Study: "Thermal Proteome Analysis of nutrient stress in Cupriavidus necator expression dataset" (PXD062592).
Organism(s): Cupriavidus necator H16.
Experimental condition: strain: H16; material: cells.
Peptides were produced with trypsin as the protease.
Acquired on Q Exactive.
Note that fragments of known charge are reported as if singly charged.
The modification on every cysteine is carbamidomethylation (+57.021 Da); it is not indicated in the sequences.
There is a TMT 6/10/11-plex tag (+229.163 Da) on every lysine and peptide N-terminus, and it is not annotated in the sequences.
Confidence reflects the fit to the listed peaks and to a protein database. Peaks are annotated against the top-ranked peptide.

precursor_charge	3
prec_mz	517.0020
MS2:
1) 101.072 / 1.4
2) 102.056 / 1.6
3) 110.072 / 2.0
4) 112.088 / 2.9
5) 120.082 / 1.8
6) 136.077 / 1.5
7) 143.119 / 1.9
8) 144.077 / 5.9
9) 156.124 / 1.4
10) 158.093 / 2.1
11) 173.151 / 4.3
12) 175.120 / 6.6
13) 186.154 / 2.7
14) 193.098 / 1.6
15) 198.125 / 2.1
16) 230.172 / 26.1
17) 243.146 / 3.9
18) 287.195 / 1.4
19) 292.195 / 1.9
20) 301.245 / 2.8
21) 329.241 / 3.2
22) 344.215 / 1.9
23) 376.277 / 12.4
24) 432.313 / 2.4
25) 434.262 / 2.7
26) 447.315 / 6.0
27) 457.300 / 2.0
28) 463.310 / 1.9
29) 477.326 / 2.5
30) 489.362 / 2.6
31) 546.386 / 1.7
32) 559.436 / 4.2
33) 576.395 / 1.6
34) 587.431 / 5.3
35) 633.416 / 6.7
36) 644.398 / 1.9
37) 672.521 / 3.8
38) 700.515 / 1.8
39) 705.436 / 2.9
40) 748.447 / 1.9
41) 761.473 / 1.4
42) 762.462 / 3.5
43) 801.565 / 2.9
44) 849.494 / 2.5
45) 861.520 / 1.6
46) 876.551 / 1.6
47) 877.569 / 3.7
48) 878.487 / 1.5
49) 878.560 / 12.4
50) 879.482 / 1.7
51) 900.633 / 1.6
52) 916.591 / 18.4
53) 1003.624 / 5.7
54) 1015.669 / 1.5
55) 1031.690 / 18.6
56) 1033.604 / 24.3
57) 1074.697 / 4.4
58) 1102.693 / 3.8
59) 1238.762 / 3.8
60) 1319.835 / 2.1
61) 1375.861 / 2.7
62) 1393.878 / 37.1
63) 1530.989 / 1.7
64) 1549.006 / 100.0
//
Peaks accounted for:
mz,ion
376.277,y1
447.315,y2
546.386,y3
633.416,y4
748.447,y5
849.494,y6
587.431,b1
700.515,b2
801.565,b3
916.591,b4
1003.624,b5
1102.693,b6
559.436,a1
672.521,a2
1074.697,a6
1549.006,p
230.172,whole tag
Suggested sequence: KITDSVAK [firm]
Theoretical neutral mass: 1547.9855 Da
Mass error: -0.9 ppm
Bonds covered: 7 of 7
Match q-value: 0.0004
Order not shown by the fragments: none